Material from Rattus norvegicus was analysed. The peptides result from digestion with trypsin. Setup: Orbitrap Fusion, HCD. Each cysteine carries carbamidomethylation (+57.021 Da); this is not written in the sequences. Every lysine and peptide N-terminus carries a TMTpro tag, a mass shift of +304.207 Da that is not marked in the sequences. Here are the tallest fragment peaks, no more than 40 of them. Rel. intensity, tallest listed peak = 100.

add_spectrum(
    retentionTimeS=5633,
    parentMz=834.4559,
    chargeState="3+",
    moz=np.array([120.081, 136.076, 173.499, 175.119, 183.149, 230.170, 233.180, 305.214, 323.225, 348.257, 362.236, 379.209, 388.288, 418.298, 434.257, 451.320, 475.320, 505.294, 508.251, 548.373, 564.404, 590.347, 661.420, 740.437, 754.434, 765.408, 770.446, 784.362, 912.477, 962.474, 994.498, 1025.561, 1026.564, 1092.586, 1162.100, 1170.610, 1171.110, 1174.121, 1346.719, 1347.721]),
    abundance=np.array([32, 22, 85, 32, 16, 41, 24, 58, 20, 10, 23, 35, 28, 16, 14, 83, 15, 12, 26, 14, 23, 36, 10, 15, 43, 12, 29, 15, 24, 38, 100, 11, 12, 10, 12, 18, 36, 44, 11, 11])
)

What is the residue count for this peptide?
It contains 16 residues.

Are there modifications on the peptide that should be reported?
Modifications to report: none.

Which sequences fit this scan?
GLDEQDLKPLFEEFGR [secure]

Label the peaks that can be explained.
120.081 → imm(F)
175.119 → y1
305.214 → intact tag
362.236 → b1
379.209 → y3
475.320 → b2
508.251 → y4
590.347 → b3
661.420 → int DLK
754.434 → b8^2
770.446 → y10^2
784.362 → y6
962.474 → b6
994.498 → y8

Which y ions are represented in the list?
y1, y3, y4, y6, y8 and y10.

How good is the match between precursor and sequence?
The theoretical value, m/z 834.4559, yields a relative error of 0.0 ppm.

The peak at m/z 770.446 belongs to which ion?
The peak at m/z 770.446 is y10^2: the last 10 residues (LKPLFEEFGR), charge 2+.

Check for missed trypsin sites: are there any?
It has none.